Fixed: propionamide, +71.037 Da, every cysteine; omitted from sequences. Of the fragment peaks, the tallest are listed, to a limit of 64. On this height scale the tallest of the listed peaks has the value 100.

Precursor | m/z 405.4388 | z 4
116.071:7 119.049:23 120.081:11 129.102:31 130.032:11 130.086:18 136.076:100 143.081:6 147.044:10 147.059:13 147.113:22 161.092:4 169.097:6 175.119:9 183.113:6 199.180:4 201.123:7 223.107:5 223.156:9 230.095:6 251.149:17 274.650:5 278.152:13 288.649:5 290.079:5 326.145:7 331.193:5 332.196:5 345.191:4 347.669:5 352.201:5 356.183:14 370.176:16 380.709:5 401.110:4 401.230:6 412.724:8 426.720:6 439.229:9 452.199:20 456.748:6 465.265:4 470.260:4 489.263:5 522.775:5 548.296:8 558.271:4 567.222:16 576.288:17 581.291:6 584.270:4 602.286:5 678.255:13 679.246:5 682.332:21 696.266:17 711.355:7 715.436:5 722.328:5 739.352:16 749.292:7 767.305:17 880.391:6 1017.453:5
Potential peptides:
1) YSTHLHLAEDCMK - almost certain, 99%
Molecular formula: C69H107N19O22S2; Precursor error: -1.1 ppm; Share of listed intensity explained: 59%; Bond coverage: 8 of 12; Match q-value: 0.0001; Protein: Syntaxin-binding protein 1 (STXBP1, P61764); Residues: 344-356; Neutral mass: 1617.726 Da
Fragment assignments:
116.071 7 unknown
119.049 23 unknown
120.081 11 unknown
129.102 31 y1-H2O+
130.032 11 unknown
130.086 18 y1-NH3+
136.076 100 imm Y
143.081 6 unknown
147.044 10 unknown
147.059 13 unknown
147.113 22 y1+
161.092 4 unknown
169.097 6 unknown
175.119 9 unknown
183.113 6 unknown
199.180 4 unknown
201.123 7 unknown
223.107 5 a2+
223.156 9 internal-HL-CO
230.095 6 unknown
251.149 17 internal-HL
274.650 5 unknown
278.152 13 y2+
288.649 5 unknown
290.079 5 internal-DC
326.145 7 internal-STH
331.193 5 unknown
332.196 5 unknown
345.191 4 unknown
347.669 5 unknown
352.201 5 unknown
356.183 14 unknown
370.176 16 b6++
380.709 5 unknown
401.110 4 unknown
401.230 6 unknown
412.724 8 unknown
426.720 6 b7++
439.229 9 internal-STHL
452.199 20 y3+
456.748 6 unknown
465.265 4 unknown
470.260 4 unknown
489.263 5 unknown
522.775 5 unknown
548.296 8 unknown
558.271 4 unknown
567.222 16 y4+
576.288 17 unknown
581.291 6 unknown
584.270 4 b10++
602.286 5 b5+
678.255 13 y5-H2O+
679.246 5 y5-NH3+
682.332 21 unknown
696.266 17 y5+
711.355 7 a6+
715.436 5 unknown
722.328 5 unknown
739.352 16 b6+
749.292 7 y6-H2O+
767.305 17 y6+
880.391 6 y7+
1017.453 5 y8+

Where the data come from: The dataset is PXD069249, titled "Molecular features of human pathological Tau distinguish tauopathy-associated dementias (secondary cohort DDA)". The sample derives from Homo sapiens. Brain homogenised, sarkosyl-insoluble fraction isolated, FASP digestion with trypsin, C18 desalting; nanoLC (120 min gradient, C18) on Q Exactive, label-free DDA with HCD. The sample: material: brain tissue, Brodmann area 39; extract: sarkosyl-insoluble fraction; clinical group: progressive supranuclear palsy. Cleaved with trypsin. Run on Q Exactive HF, fragmented with HCD.